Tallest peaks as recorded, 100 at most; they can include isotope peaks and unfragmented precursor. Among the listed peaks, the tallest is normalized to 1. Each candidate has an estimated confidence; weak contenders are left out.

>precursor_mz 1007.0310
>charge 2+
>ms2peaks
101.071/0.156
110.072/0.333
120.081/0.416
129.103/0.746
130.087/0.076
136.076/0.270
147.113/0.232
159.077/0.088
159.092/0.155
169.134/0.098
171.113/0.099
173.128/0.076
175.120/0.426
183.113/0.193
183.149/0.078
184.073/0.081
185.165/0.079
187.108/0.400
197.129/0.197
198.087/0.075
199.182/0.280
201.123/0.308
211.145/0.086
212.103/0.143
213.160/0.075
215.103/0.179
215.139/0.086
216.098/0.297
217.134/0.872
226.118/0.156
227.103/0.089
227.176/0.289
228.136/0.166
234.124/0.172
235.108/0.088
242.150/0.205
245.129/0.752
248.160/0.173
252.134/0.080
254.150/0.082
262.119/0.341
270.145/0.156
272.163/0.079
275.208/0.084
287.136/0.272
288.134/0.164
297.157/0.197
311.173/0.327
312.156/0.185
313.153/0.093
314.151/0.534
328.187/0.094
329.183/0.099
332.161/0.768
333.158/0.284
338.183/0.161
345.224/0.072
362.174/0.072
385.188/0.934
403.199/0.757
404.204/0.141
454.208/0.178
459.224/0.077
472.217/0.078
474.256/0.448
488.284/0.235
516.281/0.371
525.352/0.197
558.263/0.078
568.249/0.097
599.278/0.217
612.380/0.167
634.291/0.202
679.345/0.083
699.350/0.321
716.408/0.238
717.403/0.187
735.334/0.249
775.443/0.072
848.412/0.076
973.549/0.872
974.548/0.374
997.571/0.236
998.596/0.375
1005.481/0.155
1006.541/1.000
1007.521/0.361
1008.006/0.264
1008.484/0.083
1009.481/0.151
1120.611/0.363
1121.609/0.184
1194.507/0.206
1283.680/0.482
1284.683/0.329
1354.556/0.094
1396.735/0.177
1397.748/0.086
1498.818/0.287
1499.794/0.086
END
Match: DVPFSAIYFPTYSHLKK 99%
Mods: none
Molecular formula: C98H141N21O25
Calculated mass: 2012.0407 Da
Precursor mass error: +3.3 ppm
Intensity explained: 39%
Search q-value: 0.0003
Residues whose order the peaks leave open: D1-V2, S5-I7, P10-T11, H14-L15
Peak assignments:
  973.549 y8
  332.161 internal PFS
  403.199 internal PFSA
  129.103 y1-18
  314.151 internal PFS-18
  1283.680 y10
  120.081 immonium F
  187.108 a2
  974.548 y8 M+1
  516.281 internal PFSAI
  1120.611 y9
  110.072 immonium H
  1284.683 y10 M+1
  699.350 internal PTYSHL
  136.076 immonium Y
  147.113 y1
  599.278 b6-18
  525.352 y4
  312.156 b3
  1121.609 y9 M+1
  215.103 b2
  612.380 y5
  338.183 internal SHL
  404.204 internal PFSA M+1
  275.208 y2
  679.345 internal PFSAIY
  254.150 internal SAI-18
  272.163 internal SAI
  459.224 b4
  130.087 y1-17
  775.443 y6
  362.174 internal PTY

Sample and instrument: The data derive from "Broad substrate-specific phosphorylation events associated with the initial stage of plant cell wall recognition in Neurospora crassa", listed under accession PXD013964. Biological source: Neurospora crassa. The enzyme used for digestion was trypsin. Spectra were acquired on Q Exactive.